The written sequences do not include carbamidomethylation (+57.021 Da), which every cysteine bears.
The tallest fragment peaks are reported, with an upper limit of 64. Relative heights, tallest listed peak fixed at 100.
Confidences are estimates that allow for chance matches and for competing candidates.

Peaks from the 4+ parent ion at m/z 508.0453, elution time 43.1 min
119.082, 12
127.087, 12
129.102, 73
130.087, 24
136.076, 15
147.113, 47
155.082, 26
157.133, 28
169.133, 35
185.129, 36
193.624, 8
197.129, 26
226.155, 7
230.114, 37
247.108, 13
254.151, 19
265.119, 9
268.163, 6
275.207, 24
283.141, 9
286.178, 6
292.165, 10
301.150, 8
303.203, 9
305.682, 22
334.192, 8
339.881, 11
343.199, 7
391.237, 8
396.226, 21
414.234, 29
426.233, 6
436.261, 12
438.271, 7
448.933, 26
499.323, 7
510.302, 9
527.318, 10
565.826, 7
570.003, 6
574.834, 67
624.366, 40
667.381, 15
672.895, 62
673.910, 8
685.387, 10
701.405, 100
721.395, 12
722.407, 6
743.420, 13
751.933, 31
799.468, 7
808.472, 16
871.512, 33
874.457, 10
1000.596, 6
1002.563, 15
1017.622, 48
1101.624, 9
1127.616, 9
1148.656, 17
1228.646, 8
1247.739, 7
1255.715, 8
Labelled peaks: y1 147.113 | y2 275.207 | y3 438.271 | y8 1017.622 | y8^3 339.881 | y9 1148.656 | y9^2 574.834 | y10 1247.739 | y10^2 624.366 | y11^2 672.895 | y11^3 448.933 | y12^2 701.405 | y13^2 751.933 | y14^2 808.472 | b2 185.129 | b3 286.178 | b4 414.234 | b5 527.318 | b7 685.387 | y1-H2O 129.102 | y1-NH3 130.087 | y8-NH3 1000.596 | y13-NH3^2 743.420 | y14-H2O^2 799.468 | b3-H2O 268.163 | b4-H2O 396.226 | b7-H2O 667.381 | a2 157.133 | a5 499.323 | internal-GP-CO 127.087 | internal-GP 155.082 | internal-PV-CO 169.133 | internal-PV 197.129 | internal-TQ 230.114 | internal-GPV 254.151 | internal-ATQ-H2O 283.141 | internal-YK 292.165 | internal-ATQ 301.150 | internal-TQL 343.199 | internal-VYK 391.237 | immonium Y 136.076
Hits: {"LATQLTGPVMPIRNVYKK": "near certain"}
Molecular formula: C92H157N25O24S; Cleavages seen: 12 of 17; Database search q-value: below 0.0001; Organism: Mus musculus

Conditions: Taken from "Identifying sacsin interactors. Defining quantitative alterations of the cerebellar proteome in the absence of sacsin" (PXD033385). Organisms in this study: Homo sapiens and Mus musculus. Sample conditions: strain: C57BL/6; material: cerebellum; genotype: wild type; extract: whole tissue lysate (8 M urea); method: Orbitrap Exploris 480. Protease: trypsin. Fragment ions were generated by HCD.